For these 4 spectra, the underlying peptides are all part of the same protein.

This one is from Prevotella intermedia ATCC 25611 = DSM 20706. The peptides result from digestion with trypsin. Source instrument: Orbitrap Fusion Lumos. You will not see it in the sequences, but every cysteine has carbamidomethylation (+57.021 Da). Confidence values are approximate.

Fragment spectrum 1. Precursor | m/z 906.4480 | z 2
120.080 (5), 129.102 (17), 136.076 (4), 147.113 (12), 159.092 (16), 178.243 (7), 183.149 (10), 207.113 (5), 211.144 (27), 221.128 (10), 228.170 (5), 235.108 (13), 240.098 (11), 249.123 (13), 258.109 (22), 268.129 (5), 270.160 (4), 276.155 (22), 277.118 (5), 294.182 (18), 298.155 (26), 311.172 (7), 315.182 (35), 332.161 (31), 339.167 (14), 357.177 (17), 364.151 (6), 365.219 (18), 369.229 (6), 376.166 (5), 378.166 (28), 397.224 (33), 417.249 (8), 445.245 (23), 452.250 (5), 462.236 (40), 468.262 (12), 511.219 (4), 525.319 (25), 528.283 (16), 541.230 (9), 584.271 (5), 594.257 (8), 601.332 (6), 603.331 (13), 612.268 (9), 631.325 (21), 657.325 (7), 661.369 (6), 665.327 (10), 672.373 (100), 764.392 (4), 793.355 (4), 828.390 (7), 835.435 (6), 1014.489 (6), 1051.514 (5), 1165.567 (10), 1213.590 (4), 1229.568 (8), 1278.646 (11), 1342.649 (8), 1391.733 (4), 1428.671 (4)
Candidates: {"EQVIINTWYGGEM(ox)KK": "90%"}
Fragment annotation:
mz,ion
129.102,y(1)-H2O
136.076,immonium Y
147.113,y(1)
159.092,immonium W
240.098,b(2)-H2O
258.109,b(2)
339.167,b(3)-H2O
357.177,b(3)
452.250,b(4)-H2O
601.332,y(6)-CH4SO
665.327,y(6)
764.392,y(7)-CH4SO
828.390,y(7)
1014.489,y(8)
1165.567,y(10)-CH4SO
1229.568,y(10)
1278.646,y(11)-CH4SO
1342.649,y(11)
1391.733,y(12)-CH4SO

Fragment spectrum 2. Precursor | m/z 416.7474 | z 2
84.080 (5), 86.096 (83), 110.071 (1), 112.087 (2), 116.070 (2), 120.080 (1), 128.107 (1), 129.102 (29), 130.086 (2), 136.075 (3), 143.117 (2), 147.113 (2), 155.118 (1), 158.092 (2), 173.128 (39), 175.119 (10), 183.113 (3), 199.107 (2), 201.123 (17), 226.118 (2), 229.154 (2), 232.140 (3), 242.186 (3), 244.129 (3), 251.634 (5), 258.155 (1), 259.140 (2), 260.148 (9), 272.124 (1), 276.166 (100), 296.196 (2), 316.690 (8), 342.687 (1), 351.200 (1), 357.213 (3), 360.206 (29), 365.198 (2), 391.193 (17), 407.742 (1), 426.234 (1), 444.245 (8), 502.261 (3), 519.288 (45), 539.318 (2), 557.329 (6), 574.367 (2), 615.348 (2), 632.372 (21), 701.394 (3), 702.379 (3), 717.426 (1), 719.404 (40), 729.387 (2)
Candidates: {"ISIKDTR": "99%"}
Fragment annotation:
mz,ion
84.080,immonium K-NH3
86.096,immonium L/I
112.087,immonium R-NH3
158.092,y(1)-NH3
173.128,a(2)
175.119,y(1)
183.113,b(2)-H2O
201.123,b(2)
242.186,int. IK
244.129,int. KD
251.634,y(4)-NH3++
258.155,y(2)-H2O
259.140,y(2)-NH3
260.148,y(4)++
276.166,y(2)
296.196,b(3)-H2O
316.690,y(5)++
351.200,y(6)-H2O++
357.213,int. IKD
360.206,y(6)++
391.193,y(3)
407.742,precursor-H2O++
444.245,int. SIKD
502.261,y(4)-NH3
519.288,y(4)
539.318,b(5)-H2O
557.329,b(5)
615.348,y(5)-NH3
632.372,y(5)
701.394,y(6)-H2O
702.379,y(6)-NH3
719.404,y(6)

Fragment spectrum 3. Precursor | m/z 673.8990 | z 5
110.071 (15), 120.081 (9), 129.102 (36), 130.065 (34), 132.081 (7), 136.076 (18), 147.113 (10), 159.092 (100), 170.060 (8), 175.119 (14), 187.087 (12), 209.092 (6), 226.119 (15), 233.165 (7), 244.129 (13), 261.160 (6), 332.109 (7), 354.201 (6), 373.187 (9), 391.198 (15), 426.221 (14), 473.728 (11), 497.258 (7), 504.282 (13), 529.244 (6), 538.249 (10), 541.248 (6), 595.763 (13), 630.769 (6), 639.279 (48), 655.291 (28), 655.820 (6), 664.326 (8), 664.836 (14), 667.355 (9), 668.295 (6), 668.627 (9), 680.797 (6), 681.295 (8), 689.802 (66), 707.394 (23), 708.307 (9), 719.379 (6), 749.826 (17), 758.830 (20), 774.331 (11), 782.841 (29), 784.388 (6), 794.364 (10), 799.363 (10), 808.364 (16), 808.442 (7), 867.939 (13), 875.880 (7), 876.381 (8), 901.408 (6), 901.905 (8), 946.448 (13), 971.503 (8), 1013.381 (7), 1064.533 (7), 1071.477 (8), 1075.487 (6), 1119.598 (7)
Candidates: {"DKFIVDDENSHDTVWWTSDEYKNDNHR": "99%"}
Fragment annotation:
mz,ion
110.071,immonium H
120.081,immonium F
136.076,immonium Y
159.092,immonium W
175.119,y(1)
226.119,b(2)-H2O
233.165,int. FI-CO
244.129,b(2)
261.160,int. FI
332.109,int. SDE
373.187,b(3)-H2O
391.198,b(3)
426.221,y(3)
473.728,y(7)++
504.282,b(4)
529.244,y(8)-H2O++
538.249,y(8)++
541.248,y(4)
595.763,y(9)++
630.769,y(10)-NH3++
639.279,y(10)++
655.291,y(5)
680.797,y(11)-H2O++
681.295,y(11)-NH3++
689.802,y(11)++
708.307,b(12)++
749.826,b(13)-H2O++
758.830,b(13)++
774.331,y(12)-NH3++
782.841,y(12)++
799.363,b(14)-H2O++
808.364,b(14)++
875.880,y(13)++
876.381,y(13)++ iso1
901.408,b(15)++
901.905,b(15)++ iso1
946.448,y(7)
1075.487,y(8)

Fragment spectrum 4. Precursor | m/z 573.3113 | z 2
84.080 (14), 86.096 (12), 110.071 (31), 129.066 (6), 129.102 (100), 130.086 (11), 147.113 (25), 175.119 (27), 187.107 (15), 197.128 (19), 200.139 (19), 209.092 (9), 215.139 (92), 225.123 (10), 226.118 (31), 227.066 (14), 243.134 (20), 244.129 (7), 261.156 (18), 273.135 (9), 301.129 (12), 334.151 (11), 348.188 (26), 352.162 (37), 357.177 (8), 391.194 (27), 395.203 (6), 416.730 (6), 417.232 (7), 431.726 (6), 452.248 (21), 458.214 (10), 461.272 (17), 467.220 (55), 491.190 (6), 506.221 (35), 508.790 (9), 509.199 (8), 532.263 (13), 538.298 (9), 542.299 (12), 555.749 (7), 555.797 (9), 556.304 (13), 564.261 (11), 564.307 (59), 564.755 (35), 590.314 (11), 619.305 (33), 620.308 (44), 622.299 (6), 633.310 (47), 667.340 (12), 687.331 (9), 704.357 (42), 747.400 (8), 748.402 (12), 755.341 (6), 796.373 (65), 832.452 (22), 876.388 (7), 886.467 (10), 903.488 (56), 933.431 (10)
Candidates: {"EIAKNELSNK": "99%"}
Fragment annotation:
mz,ion
84.080,immonium K-NH3
86.096,immonium L/I
129.102,y(1)-H2O
130.086,y(1)-NH3
147.113,y(1)
215.139,a(2)
225.123,b(2)-H2O
243.134,b(2)
244.129,y(2)-NH3
261.156,y(2)
348.188,y(3)
357.177,int. NEL
416.730,y(7)++
417.232,y(7)++ iso1
452.248,y(8)++
461.272,y(4)
508.790,y(9)++
538.298,b(5)-H2O
556.304,b(5)
564.307,precursor-H2O++
590.314,y(5)
667.340,b(6)-H2O
687.331,y(6)-NH3
704.357,y(6)
832.452,y(7)
886.467,y(8)-NH3
903.488,y(8)
Probably mixed in: DVHYTHYGR [z=2] - y(1) 175.119, b(3) 352.162, y(3) 395.203, y(4) 532.263, y(5) 633.310, y(6) 796.373, y(7) 933.431

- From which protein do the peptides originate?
  Phosphoenolpyruvate carboxykinase (ATP) (pckA, A0A2D3L7E1).

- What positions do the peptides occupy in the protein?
  DKFIVDDENSHDTVWWTSDEYKNDNHR (66-92), EIAKNELSNK (103-112), EQVIINTWYGGEMKK (195-209), ISIKDTR (447-453).

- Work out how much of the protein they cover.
  The sequence coverage is 59 of 537 residues, equal to 11%.